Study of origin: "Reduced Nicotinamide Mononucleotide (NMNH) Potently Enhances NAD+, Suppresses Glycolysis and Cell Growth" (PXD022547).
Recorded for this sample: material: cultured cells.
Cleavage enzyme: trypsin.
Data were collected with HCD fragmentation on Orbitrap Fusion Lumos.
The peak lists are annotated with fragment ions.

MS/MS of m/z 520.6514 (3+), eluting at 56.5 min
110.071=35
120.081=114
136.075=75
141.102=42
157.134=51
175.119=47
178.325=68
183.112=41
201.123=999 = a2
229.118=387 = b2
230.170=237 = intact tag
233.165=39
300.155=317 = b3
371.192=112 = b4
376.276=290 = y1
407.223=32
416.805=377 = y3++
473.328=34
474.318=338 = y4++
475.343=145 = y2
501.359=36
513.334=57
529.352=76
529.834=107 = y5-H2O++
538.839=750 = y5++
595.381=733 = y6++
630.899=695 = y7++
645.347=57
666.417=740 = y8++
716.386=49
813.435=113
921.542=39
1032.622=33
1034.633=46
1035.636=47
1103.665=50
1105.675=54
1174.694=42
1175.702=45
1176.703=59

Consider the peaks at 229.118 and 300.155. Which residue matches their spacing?
Gap: 71.037 | Match: alanine (A) | Residue mass: 71.037

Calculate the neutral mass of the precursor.
The expression (m/z − 1.00728) × 3 evaluates to 1558.932 Da.

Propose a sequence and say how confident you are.
DLAALEDK(+229.16)VK(+229.16) (very high)

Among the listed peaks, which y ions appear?
y1, y2, y3, y4, y5, y6, y7 and y8.

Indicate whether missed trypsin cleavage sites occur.
1, located after K8.